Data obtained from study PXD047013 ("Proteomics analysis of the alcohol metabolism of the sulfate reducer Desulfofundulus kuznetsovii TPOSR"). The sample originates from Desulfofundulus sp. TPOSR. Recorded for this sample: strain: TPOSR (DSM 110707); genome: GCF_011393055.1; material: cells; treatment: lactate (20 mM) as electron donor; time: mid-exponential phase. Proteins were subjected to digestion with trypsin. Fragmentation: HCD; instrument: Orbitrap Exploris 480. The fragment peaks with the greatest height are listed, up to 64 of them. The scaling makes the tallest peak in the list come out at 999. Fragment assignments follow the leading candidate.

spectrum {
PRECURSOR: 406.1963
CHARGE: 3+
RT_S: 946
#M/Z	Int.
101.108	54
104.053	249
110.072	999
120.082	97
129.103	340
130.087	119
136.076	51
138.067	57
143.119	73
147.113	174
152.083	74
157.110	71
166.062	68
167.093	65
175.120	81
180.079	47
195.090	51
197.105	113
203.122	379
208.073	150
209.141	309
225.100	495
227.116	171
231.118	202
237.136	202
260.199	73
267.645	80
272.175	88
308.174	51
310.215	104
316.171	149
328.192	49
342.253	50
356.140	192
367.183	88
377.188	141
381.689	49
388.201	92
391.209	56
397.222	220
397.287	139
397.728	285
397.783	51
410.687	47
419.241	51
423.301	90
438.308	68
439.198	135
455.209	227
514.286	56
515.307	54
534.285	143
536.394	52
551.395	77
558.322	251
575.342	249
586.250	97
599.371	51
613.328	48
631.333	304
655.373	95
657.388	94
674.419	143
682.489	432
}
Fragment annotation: M immonium at 104.053; H immonium at 110.072; a2 at 197.105; b2 at 225.100; y2 at 227.116; y5^2+ at 267.645; internal HGI at 308.174; y6^2+ at 316.171; b3 at 356.140; y10^3+ at 377.188; y7^2+ at 381.689; y4 at 397.222; b7^2+ at 410.687; b8^2+ at 439.198; b4 at 455.209; y5 at 534.285; b5 at 586.250; y6 at 631.333
Best match: SHMVMPHGIHA
How sure: 99%
Other possibilities: -
PTMs: none | Formula: C52H81N17O13S2 | Precursor error: +2.4 ppm | Backbone bonds with an ion: 9 of 10 | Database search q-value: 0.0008